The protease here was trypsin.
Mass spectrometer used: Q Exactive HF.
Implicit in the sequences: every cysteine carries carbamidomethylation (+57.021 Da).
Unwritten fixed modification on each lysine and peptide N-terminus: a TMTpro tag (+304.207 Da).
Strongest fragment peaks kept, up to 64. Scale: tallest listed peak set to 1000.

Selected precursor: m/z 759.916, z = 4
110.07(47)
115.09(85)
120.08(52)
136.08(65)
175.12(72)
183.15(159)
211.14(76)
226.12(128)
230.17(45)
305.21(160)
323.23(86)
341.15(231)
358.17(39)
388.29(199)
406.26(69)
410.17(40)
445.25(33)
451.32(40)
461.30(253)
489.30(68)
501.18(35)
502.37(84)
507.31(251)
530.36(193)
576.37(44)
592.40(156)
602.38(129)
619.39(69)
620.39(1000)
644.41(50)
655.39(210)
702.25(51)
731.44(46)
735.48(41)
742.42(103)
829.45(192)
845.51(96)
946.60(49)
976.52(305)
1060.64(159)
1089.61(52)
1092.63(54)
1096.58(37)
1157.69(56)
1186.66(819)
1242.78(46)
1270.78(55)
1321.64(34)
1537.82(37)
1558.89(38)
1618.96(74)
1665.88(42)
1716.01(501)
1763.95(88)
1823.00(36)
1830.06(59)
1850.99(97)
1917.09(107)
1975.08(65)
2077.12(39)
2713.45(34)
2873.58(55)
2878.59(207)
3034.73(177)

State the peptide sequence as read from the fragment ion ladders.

Precursor m/z 759.916, charge 4+, neutral mass 3035.635 Da.

y ions in order from the C-terminus, measured from water plus a proton (19.018):
y1 175.12: +156.10 = R
y ion 445.25: +270.13 = tentatively N + R, order unknown
y ion 655.39: +210.14 = tentatively L/I + P, order unknown
y ion 742.42: +87.03 = S
y ion 829.45: +87.03 = S
y ion 976.52: +147.07 = F
y ion 1089.61: +113.09 = L/I
y ion 1186.66: +97.05 = P
y ion 1618.96: +432.30 = K(+304.21)
y ion 1716.01: +97.05 = P
y ion 1830.06: +114.05 = N
y ion 1917.09: +87.03 = S
y ion 2077.12: +160.03 = C(+57.02)
Spacing between the final y ion and MH+: 959.52 = a gap, not read here

In the b series, reading runs from the N-terminus and begins at a proton (1.007):
b1 406.26: +405.25 = T with the terminal +304.21
b2 507.31: +101.05 = T
b3 620.39: +113.08 = L/I
b5 845.51: +225.12 = tentatively P + Q, order unknown
b ion 1321.64: +476.13 = a gap, not read here
b ion 1850.99: +529.35 = tentatively K(+304.21) + P, order unknown

From b 845.51, y 2077.12 and the neutral mass: 115.02 = D

Reading, N- to C-terminus: TTL[225.12 Da]DCSNPKPLFSS[210.14 Da][270.13 Da]R (unresolved stretches are given as masses). L stands for leucine or isoleucine, which have the same mass.

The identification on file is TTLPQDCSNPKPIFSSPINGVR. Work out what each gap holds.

225.12 Da is PQ, whose residues add up to 225.111.
210.14 Da is PI, whose residues add up to 210.137.
270.13 Da is NGV, whose residues add up to 270.133.
Calculated mass 3035.636 Da; observed 3035.635 Da.

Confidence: 0.99
Explained peaks:
120.08	imm(F)
175.12	y(1)
183.15	LP-CO internal
211.14	LP internal
226.12	PQ internal
305.21	whole tag
341.15	PQD internal
406.26	b(1)
445.25	y(4)
489.30	b(2)-H2O
501.18	PQDC internal
502.37	PK-CO internal
507.31	b(2)
530.36	PK internal
592.40	a(3)
602.38	b(3)-H2O
620.39	b(3)
644.41	NPK internal
655.39	y(6)
702.25	PQDCSN internal
731.44	SNPK internal
742.42	y(7)
829.45	y(8)
845.51	b(5)
976.52	y(9)
1089.61	y(10)
1096.58	y(17)²⁺
1186.66	y(11)
1321.64	b(9)
1618.96	y(12)
1716.01	y(13)
1823.00	a(11)
1830.06	y(14)
1850.99	b(11)
1917.09	y(15)
2077.12	y(16)